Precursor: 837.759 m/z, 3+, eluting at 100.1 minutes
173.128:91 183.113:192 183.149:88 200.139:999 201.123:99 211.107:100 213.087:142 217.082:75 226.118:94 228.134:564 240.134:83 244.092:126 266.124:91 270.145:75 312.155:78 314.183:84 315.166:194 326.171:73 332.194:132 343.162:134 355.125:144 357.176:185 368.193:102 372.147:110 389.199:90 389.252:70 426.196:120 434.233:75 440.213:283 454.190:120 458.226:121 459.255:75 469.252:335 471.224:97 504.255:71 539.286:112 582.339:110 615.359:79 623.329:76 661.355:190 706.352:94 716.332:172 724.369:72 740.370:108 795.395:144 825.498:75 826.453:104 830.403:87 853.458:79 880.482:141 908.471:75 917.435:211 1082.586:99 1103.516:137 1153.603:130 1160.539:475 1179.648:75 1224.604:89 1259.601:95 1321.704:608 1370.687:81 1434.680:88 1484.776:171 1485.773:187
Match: NIETVQGADVYPAAQQMLIHQGK - high, 99%
Modifications: none; Chemical formula: C109H175N31O35S; Theoretical neutral mass: 2510.2588 Da; Intensity explained: 60%; Bonds covered: 11 of 22
Ion assignments:
173.128 91 int. TV-28
183.113 192 int. TV-18
183.149 88 n/a
200.139 999 a2
201.123 99 int. TV
211.107 100 b2-17
213.087 142 n/a
217.082 75 n/a
226.118 94 n/a
228.134 564 b2
240.134 83 int. PAA
244.092 126 int. GAD
266.124 91 int. HQ
270.145 75 n/a
312.155 78 n/a
314.183 84 y3-18
315.166 194 y3-17
326.171 73 n/a
332.194 132 y3
343.162 134 int. GADV
355.125 144 n/a
357.176 185 b3
368.193 102 int. PAAQ
372.147 110 n/a
389.199 90 n/a
389.252 70 n/a
426.196 120 n/a
434.233 75 n/a
440.213 283 b4-18
454.190 120 n/a
458.226 121 b4
459.255 75 n/a
469.252 335 y4
471.224 97 n/a
504.255 71 n/a
539.286 112 b5-18
582.339 110 y5
615.359 79 n/a
623.329 76 n/a
661.355 190 y12^2+
706.352 94 n/a
716.332 172 n/a
724.369 72 b7-18
740.370 108 n/a
795.395 144 b8-18
825.498 75 n/a
826.453 104 y7
830.403 87 n/a
853.458 79 n/a
880.482 141 n/a
908.471 75 n/a
917.435 211 n/a
1082.586 99 y9
1103.516 137 n/a
1153.603 130 y10
1160.539 475 n/a
1179.648 75 n/a
1224.604 89 n/a
1259.601 95 n/a
1321.704 608 y12
1370.687 81 n/a
1434.680 88 n/a
1484.776 171 y13
1485.773 187 y13 isotope

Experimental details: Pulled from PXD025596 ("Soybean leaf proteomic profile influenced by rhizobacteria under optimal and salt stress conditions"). Source organism: Glycine max. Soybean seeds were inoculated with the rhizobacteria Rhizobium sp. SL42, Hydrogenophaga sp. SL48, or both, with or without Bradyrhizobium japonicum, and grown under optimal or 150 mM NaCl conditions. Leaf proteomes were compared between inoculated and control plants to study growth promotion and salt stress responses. Sample details: material: leaf; setting: growth chamber, vermiculite; time: 28 days after planting. The proteins were cleaved with trypsin. MS instrument: Q Exactive HF.